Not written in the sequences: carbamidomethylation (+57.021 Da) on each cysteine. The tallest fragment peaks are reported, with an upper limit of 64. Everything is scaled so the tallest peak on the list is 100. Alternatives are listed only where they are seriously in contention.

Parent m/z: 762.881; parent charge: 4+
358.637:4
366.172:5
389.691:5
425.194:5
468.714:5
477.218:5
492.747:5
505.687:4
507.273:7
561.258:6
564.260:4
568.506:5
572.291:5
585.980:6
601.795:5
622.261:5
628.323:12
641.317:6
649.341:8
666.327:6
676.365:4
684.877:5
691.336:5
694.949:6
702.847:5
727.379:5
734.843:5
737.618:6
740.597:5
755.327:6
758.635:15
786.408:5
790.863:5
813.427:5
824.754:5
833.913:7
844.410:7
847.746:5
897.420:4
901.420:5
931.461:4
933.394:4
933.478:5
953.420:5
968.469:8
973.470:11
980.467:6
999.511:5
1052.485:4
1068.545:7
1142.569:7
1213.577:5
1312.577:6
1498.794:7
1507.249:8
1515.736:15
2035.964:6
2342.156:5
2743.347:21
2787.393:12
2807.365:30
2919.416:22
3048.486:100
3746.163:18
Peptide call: LQAQHQCSVNEKEQLLEVQHHLHDK
Reliability: 0.90
Runners-up: -
Mods: only the fixed ones | Bonds covered: 11 of 24 | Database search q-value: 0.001 | From protein: Coiled-coil domain-containing protein 136 (Ccdc136, Q3TVA9) | Observed mass: 3047.495 Da
Interpreted peaks: [(649.34, "y5"), (786.41, "y6"), (507.27, "y8^2+"), (1142.57, "y9"), (628.32, "y10^2+"), (684.88, "y11^2+"), (813.43, "y13^2+"), (2807.37, "y23"), (953.42, "b8"), (477.22, "b8^2+"), (1052.49, "b9"), (897.42, "b15^2+"), (2035.96, "b17"), (2787.39, "b23"), (676.37, "y11-NH3^2+"), (933.48, "y15-NH3^2+"), (425.19, "b7-NH3^2+"), (758.64, "precursor-NH3^4+")]

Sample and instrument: The sample under study is from Mus musculus. Sample details: material: sperm from caudal epididymis; time: 8 weeks old; multiplexed genotypes: Tmem232 knockout and wild type. For digestion, trypsin was used. Mass spectrometer used: timsTOF Pro. The software merged each recognised isotope cluster into one peak at charge 1.